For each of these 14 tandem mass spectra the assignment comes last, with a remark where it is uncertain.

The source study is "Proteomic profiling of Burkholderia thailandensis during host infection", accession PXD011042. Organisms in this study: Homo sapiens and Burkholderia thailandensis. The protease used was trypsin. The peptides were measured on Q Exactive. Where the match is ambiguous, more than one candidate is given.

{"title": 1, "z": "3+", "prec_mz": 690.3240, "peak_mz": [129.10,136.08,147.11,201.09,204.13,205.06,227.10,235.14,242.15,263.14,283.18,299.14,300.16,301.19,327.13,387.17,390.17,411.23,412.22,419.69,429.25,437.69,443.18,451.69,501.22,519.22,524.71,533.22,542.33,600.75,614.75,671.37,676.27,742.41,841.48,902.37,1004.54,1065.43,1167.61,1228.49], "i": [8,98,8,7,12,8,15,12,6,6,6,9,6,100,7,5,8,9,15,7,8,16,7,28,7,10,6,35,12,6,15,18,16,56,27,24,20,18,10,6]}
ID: M[Oxidation]GN[Deamidated]GKGNPEYYVAEIQPGK (fair, 80%); else M[Oxidation]GNGKGN[Deamidated]PEYYVAEIQPGK (speculative, 15%)
Identified fragments (first sequence): 129.10 y1-H2O, 136.08 imm(Y), 147.11 y1, 201.09 int AE, 204.13 y2, 205.06 b2, 227.10 int PE, 235.14 int YV-CO, 242.15 int IQ, 263.14 int YV, 283.18 y3-H2O, 299.14 int YY-CO, 300.16 int VAE, 301.19 y3, 327.13 int YY, 387.17 b8²⁺, 390.17 int PEY, 411.23 y4-H2O, 412.22 y4-NH3, 429.25 y4, 443.18 b9-NH3²⁺, 451.69 b9²⁺, 524.71 b10-NH3²⁺, 533.22 b10²⁺, 542.33 y5, 614.75 b11²⁺, 671.37 y6, 676.27 b7, 742.41 y7, 841.48 y8, 902.37 b9, 1004.54 y9, 1065.43 b10, 1167.61 y10, 1228.49 b11

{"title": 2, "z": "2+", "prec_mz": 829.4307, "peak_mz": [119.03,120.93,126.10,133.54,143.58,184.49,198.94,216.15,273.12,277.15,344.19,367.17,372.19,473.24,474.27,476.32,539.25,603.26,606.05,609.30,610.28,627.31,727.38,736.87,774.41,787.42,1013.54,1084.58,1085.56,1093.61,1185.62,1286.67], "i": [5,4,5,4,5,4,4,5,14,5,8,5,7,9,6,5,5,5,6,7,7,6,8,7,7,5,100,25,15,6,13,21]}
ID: ASNVTTAPAATGAAPTTR (good, 90%)
Modified residues: none | Order taken from the database: A1-N3, P8-A10, T11-A14, P15-R18
Identified fragments: 273.12 b3, 344.19 a4, 372.19 b4, 473.24 b5, 474.27 y4, 627.31 b7-H2O, 774.41 y8, 1013.54 y11, 1084.58 y12, 1185.62 y13, 1286.67 y14

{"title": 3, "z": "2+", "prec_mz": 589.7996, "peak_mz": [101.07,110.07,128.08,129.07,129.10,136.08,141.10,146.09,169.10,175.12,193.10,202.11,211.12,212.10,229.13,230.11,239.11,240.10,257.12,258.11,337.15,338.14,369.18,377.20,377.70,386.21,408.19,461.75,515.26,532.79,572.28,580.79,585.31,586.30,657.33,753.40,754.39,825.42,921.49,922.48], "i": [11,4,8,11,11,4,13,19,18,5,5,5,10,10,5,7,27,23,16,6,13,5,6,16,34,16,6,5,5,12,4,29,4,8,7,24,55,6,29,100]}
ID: QQPAPAAQ[Deamidated]PNR (firm, 98%)
Modified residues: deamidation on Q8 | Order taken from the database: P9-N10
Identified fragments: 101.07 a1, 141.10 int PA-CO, 169.10 int PA, 175.12 y1, 212.10 int PN, 229.13 a2, 239.11 b2-H2O, 240.10 b2-NH3, 257.12 b2, 337.15 b3-NH3, 369.18 y3-NH3, 377.70 y7²⁺, 386.21 y3, 408.19 b4-NH3, 461.75 y9²⁺, 515.26 y4, 580.79 prec-H2O²⁺, 586.30 y5, 657.33 y6, 754.39 y7, 825.42 y8, 922.48 y9

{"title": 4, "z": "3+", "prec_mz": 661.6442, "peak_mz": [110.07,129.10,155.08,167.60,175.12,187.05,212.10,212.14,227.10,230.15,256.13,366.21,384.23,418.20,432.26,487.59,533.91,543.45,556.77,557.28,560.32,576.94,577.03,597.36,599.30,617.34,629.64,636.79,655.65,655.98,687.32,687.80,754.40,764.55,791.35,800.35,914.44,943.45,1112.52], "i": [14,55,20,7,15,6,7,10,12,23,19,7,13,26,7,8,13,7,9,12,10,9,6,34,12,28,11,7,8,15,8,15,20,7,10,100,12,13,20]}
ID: PGTKPETC[Carbamidomethyl]PTC[Carbamidomethyl]HGQGTVR (firm, 99%)
Modified residues: carbamidomethylation on C8 and carbamidomethylation on C11 | Order taken from the database: P5-E6, P9-T10, G15-V17
Identified fragments: 110.07 imm(H), 155.08 b2, 175.12 y1, 212.14 int TK-H2O, 227.10 int PE, 230.15 int TK, 256.13 b3, 366.21 b4-H2O, 384.23 b4, 432.26 y4, 556.77 y10²⁺, 557.28 y10²⁺ M+1, 560.32 y5, 617.34 y6, 636.79 y11²⁺, 655.65 prec-H2O³⁺, 655.98 prec-NH3³⁺, 687.32 y12²⁺, 754.40 y7, 791.35 y14-H2O²⁺, 800.35 y14²⁺, 914.44 y8, 943.45 y17²⁺, 1112.52 y10

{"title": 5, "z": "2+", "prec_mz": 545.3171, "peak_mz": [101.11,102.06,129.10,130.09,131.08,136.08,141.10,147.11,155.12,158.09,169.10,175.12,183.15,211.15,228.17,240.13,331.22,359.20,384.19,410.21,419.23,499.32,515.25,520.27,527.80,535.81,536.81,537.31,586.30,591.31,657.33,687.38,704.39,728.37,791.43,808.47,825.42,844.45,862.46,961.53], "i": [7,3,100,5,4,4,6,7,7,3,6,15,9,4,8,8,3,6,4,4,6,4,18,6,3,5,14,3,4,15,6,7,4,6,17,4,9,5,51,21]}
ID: KVASIATGSQK (firm, 99%)
Modified residues: none | Order taken from the database: G8-Q10
Identified fragments: 101.11 a1, 129.10 y1-H2O, 130.09 y1-NH3, 147.11 y1, 211.15 b2-NH3, 228.17 b2, 419.23 y4, 499.32 b5, 520.27 y5, 591.31 y6, 704.39 y7, 791.43 y8, 844.45 y9-H2O, 862.46 y9, 961.53 y10

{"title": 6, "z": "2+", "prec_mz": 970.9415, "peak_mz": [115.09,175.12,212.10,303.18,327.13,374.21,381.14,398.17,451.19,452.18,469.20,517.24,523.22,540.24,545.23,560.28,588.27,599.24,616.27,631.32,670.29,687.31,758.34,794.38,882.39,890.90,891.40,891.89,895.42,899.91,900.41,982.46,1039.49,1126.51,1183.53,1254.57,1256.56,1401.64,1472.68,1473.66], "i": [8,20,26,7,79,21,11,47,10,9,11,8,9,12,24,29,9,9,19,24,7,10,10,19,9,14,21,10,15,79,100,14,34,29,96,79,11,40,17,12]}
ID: AAPNDAFAGSGSTYAGEAQR (firm, 99%)
Modified residues: none | Order taken from the database: P3-D5, G16-E17
Identified fragments: 115.09 a2, 175.12 y1, 212.10 int PN, 303.18 y2, 327.13 int PND, 374.21 y3, 398.17 int APND, 451.19 b5-H2O, 452.18 b5-NH3, 469.20 b5, 523.22 b6-NH3, 540.24 b6, 545.23 int PNDAF, 560.28 y5, 616.27 int PNDAFA, 631.32 y6, 670.29 b7-NH3, 687.31 b7, 758.34 b8, 794.38 y7, 890.90 y18-H2O²⁺, 891.40 y18-NH3²⁺, 895.42 y8, 899.91 y18²⁺, 900.41 y18²⁺ M+1, 982.46 y9, 1039.49 y10, 1126.51 y11, 1183.53 y12, 1254.57 y13, 1401.64 y14, 1472.68 y15

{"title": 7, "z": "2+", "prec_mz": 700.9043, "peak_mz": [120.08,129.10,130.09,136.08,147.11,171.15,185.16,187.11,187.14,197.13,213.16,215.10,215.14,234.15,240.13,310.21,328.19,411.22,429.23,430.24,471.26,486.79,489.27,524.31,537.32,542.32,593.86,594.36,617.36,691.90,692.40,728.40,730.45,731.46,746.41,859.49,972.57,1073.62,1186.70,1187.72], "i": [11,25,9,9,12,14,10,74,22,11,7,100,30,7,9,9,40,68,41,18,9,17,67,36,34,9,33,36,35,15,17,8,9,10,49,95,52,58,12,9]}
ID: VVNGEAVGVLAAATK at M+2 (tentative, 55%); else another sequence or form (tentative, 45%)
Identified fragments: 129.10 y1-H2O, 130.09 y1-NH3, 147.11 y1, 171.15 a2, 730.45 y8

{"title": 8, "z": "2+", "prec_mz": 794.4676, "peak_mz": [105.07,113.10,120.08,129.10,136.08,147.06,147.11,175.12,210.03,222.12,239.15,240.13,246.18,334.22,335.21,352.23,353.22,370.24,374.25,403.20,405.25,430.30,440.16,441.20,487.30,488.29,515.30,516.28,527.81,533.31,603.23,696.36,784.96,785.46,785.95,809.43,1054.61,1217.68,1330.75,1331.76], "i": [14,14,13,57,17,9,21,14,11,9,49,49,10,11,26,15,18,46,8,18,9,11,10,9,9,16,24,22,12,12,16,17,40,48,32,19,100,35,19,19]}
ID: QKLYPIDDALALVK at M+1 (good, 90%)
Modified residues: none | Order taken from the database: Q1-L3, P5-L10, A11-L12
Identified fragments: 129.10 y1-H2O, 136.08 imm(Y), 147.11 y1, 239.15 b2-H2O, 240.13 b2-NH3, 246.18 y2, 352.23 b3-H2O, 353.22 b3-NH3, 370.24 b3, 405.25 int KLY, 430.30 y4, 441.20 int PIDD, 515.30 b4-H2O, 516.28 b4-NH3, 527.81 y10²⁺, 533.31 b4, 784.96 prec-H2O²⁺, 785.46 prec-H2O²⁺ M+1, 1054.61 y10, 1217.68 y11

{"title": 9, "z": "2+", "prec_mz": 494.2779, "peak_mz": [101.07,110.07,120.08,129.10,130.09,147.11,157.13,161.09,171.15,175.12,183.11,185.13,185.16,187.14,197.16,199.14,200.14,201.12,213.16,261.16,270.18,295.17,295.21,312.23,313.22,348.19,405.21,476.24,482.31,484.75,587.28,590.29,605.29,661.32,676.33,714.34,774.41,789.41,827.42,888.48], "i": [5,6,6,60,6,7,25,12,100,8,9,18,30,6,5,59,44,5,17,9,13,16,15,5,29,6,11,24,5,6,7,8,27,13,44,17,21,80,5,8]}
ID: VVLAEAGSNK (firm, 99%)
Modified residues: none | Order taken from the database: none
Identified fragments: 129.10 y1-H2O, 130.09 y1-NH3, 147.11 y1, 157.13 int LA-CO, 171.15 a2, 185.13 int LA, 185.16 int VL-CO, 199.14 b2, 213.16 int VL, 261.16 y2, 312.23 b3, 348.19 y3, 405.21 y4, 476.24 y5, 587.28 y6-H2O, 605.29 y6, 676.33 y7, 789.41 y8, 888.48 y9

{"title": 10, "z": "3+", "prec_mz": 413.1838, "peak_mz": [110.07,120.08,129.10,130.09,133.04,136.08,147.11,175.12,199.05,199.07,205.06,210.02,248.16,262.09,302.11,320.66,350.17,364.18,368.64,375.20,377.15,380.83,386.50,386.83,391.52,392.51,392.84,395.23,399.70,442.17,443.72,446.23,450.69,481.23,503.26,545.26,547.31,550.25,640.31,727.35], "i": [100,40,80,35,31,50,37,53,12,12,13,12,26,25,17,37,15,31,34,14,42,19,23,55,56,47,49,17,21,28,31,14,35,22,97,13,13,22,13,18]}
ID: M[Oxidation]GAYASHGGVDR at M+1 (good, 90%)
Modified residues: oxidation on M1 | Order taken from the database: G9-D11
Identified fragments: 110.07 imm(H), 136.08 imm(Y), 175.12 y1, 205.06 b2, 320.66 y6²⁺, 364.18 y7²⁺, 391.52 prec-CH4SO³⁺, 399.70 y8²⁺, 446.23 y4, 481.23 y9²⁺, 503.26 y5, 545.26 y11²⁺, 640.31 y6, 727.35 y7

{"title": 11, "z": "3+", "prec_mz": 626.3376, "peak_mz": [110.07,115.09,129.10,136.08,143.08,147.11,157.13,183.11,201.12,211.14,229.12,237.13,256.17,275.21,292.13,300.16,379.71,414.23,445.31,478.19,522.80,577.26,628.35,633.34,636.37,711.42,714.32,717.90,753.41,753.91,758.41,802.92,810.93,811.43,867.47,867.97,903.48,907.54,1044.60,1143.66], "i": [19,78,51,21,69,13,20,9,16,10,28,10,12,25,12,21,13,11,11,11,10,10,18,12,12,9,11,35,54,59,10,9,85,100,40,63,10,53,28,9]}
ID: AALDAYQVHPVHEAVKK at M+1 (good, 85%); else another sequence or form (speculative, 15%)
Modified residues: none | Order taken from the database: P10-V11, H12-E13, A14-V15
Identified fragments: 110.07 imm(H), 115.09 a2, 129.10 y1-H2O, 136.08 imm(Y), 143.08 b2, 147.11 y1, 201.12 int LD-CO, 229.12 int LD, 237.13 int VH, 256.17 b3, 275.21 y2, 292.13 int YQ, 300.16 int ALD, 445.31 y4, 522.80 y9²⁺, 633.34 int PVHEAV, 636.37 y11²⁺, 711.42 y6, 717.90 y12²⁺, 753.41 y13²⁺, 753.91 y13²⁺ M+1, 810.93 y14²⁺, 811.43 y14²⁺ M+1, 867.47 y15²⁺, 867.97 y15²⁺ M+1, 907.54 y8, 1044.60 y9, 1143.66 y10

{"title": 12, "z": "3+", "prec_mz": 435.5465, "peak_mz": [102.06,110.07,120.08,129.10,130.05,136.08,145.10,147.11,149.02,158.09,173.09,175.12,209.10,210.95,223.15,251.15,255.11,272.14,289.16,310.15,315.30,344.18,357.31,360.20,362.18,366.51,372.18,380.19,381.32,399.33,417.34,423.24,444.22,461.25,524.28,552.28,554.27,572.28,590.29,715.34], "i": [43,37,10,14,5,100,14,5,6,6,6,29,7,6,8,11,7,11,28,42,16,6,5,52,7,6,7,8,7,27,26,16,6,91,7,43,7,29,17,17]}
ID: TAHIEYETANR (firm, 99%)
Modified residues: none | Order taken from the database: T1-A2
Identified fragments: 102.06 imm(E), 110.07 imm(H), 136.08 imm(Y), 145.10 a2, 158.09 y1-NH3, 173.09 b2, 175.12 y1, 209.10 int AH, 223.15 int HI-CO, 251.15 int HI, 272.14 y2-NH3, 289.16 y2, 310.15 b3, 360.20 y3, 362.18 int HIE-H2O, 380.19 int HIE, 423.24 b4, 444.22 y4-NH3, 461.25 y4, 524.28 a5, 552.28 b5, 572.28 y5-H2O, 590.29 y5, 715.34 b6

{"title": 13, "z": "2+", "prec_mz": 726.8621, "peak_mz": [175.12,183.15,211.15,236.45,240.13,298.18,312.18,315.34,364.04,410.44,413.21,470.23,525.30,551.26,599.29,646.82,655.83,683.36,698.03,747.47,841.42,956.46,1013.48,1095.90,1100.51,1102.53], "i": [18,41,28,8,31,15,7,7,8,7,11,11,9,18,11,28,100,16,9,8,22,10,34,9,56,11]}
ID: AAPLSGN[Deamidated]GTSAAAAHR (firm, 99%)
Modified residues: deamidation on N7 | Order taken from the database: G8-T9, S10-A11
Identified fragments: 175.12 y1, 183.15 int PL-CO, 211.15 int PL, 240.13 b3, 298.18 int PLS, 312.18 y2, 470.23 int PLSGN[Deamidated], 525.30 y5, 646.82 y14-H2O²⁺, 655.83 y14²⁺, 683.36 y7, 841.42 y9, 956.46 y10, 1013.48 y11, 1100.51 y12

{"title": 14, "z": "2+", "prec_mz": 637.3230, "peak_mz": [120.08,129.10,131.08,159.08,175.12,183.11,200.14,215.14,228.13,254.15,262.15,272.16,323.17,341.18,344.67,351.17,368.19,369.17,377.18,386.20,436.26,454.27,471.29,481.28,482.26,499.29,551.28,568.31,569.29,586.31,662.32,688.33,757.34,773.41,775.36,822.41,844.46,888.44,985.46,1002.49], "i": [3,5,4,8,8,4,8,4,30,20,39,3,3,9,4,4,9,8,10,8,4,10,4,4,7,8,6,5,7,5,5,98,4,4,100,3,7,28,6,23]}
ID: GTLNLSPVDDSR (firm, 99%)
Modified residues: none | Order taken from the database: G1-T2, P7-D9
Identified fragments: 131.08 a2, 159.08 b2, 175.12 y1, 200.14 int LN-CO, 215.14 int TL, 228.13 int LN, 254.15 b3-H2O, 262.15 y2, 272.16 b3, 344.67 y6²⁺, 368.19 b4-H2O, 369.17 b4-NH3, 377.18 y3, 386.20 b4, 471.29 a5, 481.28 b5-H2O, 482.26 b5-NH3, 499.29 b5, 568.31 b6-H2O, 569.29 b6-NH3, 586.31 b6, 688.33 y6, 757.34 y7-H2O, 775.36 y7, 888.44 y8, 985.46 y9-NH3, 1002.49 y9